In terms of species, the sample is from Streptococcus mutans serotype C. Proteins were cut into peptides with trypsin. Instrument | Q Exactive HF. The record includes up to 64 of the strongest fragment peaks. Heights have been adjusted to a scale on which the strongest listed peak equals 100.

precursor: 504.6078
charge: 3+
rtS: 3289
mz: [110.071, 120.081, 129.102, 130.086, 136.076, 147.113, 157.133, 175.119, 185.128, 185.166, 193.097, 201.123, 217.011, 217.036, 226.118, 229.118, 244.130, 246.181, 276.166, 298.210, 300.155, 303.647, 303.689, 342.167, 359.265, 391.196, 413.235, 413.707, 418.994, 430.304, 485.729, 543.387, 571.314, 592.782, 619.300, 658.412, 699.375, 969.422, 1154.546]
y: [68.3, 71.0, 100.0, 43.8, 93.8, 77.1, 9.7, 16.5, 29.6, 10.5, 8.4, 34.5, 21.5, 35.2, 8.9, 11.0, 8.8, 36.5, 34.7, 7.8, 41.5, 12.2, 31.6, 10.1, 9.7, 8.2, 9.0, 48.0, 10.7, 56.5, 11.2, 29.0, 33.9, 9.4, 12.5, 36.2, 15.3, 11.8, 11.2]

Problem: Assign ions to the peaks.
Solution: y1 (147.113); y2 (246.181); y3 (359.265); y4 (430.304); y5 (543.387); y6 (658.412); b2 (244.130); b8 (969.422); y1-H2O (129.102); y1-NH3 (130.086); b2-H2O (226.118); internal IA-CO (157.133); internal IA (185.128); internal DI-CO (201.123); internal DI (229.118); internal IAL (298.210); internal DIA (300.155); internal KFD (391.196); imm(F) (120.081); imm(Y) (136.076)

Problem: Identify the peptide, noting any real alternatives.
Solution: DKKFDGYDIALVK (very strong, 99%)

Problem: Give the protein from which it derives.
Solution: Transporter substrate-binding domain-containing protein (IGS65_005615, A0AAX1JZT6), residues 49 to 61.

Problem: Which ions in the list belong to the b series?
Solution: b2 and b8.